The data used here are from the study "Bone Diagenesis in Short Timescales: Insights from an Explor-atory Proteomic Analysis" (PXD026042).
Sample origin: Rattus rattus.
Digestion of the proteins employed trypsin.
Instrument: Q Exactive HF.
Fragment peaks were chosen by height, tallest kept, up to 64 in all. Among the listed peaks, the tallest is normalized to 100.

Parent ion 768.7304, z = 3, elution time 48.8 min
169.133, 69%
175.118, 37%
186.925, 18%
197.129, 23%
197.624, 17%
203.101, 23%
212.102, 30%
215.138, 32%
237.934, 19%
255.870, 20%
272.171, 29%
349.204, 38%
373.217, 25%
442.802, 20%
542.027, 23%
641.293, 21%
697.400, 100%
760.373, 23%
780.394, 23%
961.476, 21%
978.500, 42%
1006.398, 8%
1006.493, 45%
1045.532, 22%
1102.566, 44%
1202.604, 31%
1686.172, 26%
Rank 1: ELSFGRGSTAPVGGGSFPNITPR (very likely, 90%)
Mods: none | Chemical formula: C101H158N30O32 | Monoisotopic mass: 2303.1658 Da | Share of listed intensity explained: 68% | Bond coverage: 7 of 22 | Measured neutral mass: 2303.169 Da
Peak annotations:
169.133, 69% (internal PV-CO)
175.118, 37% (y1+)
186.925, 18% (n/a)
197.129, 23% (internal PV)
197.624, 17% (n/a)
203.101, 23% (n/a)
212.102, 30% (internal PN)
215.138, 32% (a2+)
237.934, 19% (n/a)
255.870, 20% (n/a)
272.171, 29% (y2+)
349.204, 38% (y6++)
373.217, 25% (y3+)
442.802, 20% (n/a)
542.027, 23% (n/a)
641.293, 21% (n/a)
697.400, 100% (y6+)
760.373, 23% (n/a)
780.394, 23% (n/a)
961.476, 21% (n/a)
978.500, 42% (a10+)
1006.398, 8% (n/a)
1006.493, 45% (b10+)
1045.532, 22% (y10+)
1102.566, 44% (y11+)
1202.604, 31% (b12+)
1686.172, 26% (n/a)